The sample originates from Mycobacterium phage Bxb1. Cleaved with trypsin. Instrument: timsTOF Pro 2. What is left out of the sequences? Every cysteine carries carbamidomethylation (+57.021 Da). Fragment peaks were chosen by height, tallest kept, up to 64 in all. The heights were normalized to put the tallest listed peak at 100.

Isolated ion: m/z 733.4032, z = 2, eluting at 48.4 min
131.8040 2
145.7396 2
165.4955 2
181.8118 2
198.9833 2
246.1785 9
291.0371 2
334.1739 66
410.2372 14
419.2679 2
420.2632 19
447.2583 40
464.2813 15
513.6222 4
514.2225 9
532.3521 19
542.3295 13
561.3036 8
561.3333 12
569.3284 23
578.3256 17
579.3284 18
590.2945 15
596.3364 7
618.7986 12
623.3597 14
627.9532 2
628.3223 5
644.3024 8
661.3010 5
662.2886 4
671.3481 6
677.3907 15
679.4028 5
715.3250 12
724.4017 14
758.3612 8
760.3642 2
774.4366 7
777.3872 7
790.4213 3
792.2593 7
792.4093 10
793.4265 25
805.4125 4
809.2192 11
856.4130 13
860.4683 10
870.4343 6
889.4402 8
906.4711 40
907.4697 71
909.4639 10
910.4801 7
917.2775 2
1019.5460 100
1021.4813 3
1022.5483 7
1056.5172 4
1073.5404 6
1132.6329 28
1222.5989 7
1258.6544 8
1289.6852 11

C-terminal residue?
Residue: lysine (K).

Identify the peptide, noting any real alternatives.
YGLLINDVNAFVK 99%

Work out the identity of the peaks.
1019.55  y9
334.17  b3
906.47  y8
447.26  b4
1132.63  y10
578.33  y5
464.28  y4
677.39  y6
724.40  precursor-18^2
623.36  y11^2
542.33  b5-18
792.41  y7
246.18  y2
561.30  y5-17
889.44  y8-17
1073.54  b10
1056.52  b10-17

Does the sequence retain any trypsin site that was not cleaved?
The peptide contains none.